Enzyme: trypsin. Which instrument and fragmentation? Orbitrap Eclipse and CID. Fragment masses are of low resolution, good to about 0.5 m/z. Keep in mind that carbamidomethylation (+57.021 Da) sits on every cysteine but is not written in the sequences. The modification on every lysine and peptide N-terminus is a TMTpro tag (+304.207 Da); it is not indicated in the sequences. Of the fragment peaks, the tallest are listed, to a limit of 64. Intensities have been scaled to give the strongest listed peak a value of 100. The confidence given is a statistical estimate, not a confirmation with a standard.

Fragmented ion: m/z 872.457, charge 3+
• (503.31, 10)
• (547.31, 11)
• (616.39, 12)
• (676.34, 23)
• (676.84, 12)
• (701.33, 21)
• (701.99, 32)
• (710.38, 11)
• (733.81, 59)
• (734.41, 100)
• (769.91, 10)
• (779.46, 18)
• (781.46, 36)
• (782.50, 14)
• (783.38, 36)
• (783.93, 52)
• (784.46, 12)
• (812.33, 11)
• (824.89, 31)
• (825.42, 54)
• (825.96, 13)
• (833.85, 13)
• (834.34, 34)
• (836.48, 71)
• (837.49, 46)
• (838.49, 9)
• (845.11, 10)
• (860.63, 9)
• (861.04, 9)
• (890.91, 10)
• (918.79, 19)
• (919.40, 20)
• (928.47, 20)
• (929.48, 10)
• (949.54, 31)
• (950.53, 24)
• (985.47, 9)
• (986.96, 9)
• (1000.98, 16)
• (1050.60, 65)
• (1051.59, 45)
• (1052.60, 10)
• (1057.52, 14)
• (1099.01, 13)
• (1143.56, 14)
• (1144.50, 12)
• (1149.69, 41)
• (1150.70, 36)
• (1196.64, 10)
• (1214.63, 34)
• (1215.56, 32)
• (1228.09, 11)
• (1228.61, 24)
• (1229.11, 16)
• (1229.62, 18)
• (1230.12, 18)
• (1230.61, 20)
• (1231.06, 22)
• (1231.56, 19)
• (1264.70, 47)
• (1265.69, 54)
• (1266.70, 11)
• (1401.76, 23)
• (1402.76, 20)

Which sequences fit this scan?
NQYAFGGTAHDVTIGYLTVQR
Match probability: 99%
Alternative assignments: none close

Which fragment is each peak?
503.31 y4; 547.31 b2; 616.39 y5; 676.34 b10^2+; 701.33 y12^2+; 710.38 b3; 733.81 b11^2+; 779.46 y6; 781.46 b4; 782.50 b4 isotope; 783.38 b12^2+; 824.89 b13-18^2+; 834.34 b13^2+; 836.48 y7; 837.49 y7 isotope; 928.47 b5; 929.48 b5 isotope; 949.54 y8; 950.53 y8 isotope; 985.47 b6; 1000.98 b16^2+; 1050.60 y9; 1051.59 y9 isotope; 1057.52 b17^2+; 1143.56 b8; 1144.50 b8 isotope; 1149.69 y10; 1150.70 y10 isotope; 1196.64 b9-18; 1214.63 b9; 1215.56 b9 isotope; 1264.70 y11; 1401.76 y12; 1402.76 y12 isotope

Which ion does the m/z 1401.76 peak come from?
Ion y12 is the peak at m/z 1401.76: the last 12 residues (HDVTIGYLTVQR), charge 1+.